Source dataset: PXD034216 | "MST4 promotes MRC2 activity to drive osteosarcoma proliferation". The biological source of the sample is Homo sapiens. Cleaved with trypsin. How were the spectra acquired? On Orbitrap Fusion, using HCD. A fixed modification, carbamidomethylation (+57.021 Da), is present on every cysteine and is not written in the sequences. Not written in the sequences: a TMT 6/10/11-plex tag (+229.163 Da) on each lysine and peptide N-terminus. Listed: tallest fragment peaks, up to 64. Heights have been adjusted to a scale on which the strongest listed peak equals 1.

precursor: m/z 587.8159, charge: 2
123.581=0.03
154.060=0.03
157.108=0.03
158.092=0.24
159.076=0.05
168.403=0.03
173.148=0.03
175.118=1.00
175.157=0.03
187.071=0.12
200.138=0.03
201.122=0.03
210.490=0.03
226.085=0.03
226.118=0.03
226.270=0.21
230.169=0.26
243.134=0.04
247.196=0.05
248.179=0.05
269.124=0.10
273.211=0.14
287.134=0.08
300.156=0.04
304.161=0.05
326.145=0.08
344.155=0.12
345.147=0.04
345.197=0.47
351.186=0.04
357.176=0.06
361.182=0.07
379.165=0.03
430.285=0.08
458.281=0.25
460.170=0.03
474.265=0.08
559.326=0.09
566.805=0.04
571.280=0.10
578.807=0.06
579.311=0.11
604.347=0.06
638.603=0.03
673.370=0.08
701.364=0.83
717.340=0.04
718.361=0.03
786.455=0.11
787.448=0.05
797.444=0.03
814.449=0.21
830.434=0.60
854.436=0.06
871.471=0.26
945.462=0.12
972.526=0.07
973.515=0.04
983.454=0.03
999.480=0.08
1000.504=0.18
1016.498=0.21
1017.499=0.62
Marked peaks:
175.118: y(1) +R
304.161: y(2) +E
361.182: y(3) +G
474.265: y(4) +L
830.434: y(7) +LEN
345.197: b(1) +D
458.281: b(2) +L
701.364: b(4) +EN
814.449: b(5) +L
871.471: b(6) +G
1000.504: b(7) +E
157.108: y(1)-H2O
158.092: y(1)-NH3
287.134: y(2)-NH3
344.155: y(3)-NH3
571.280: y(5)-NH3
854.436: b(6)-NH3
430.285: a(2)
559.326: a(3)
673.370: a(4)
786.455: a(5)
578.807: precursor-H2O++
159.076: GE-CO internal
187.071: GE internal
243.134: LE internal
300.156: LGE internal
357.176: LEN internal
230.169: whole tag
Interpretation: DLENLGER (confidence 0.99)
Formula: C46[13C]4H84N13[15N]O18
Calculated mass: 1173.6193 Da
Precursor mass error: -1.7 ppm
Backbone bonds with an ion: 6 of 7
Observed mass: 1173.617 Da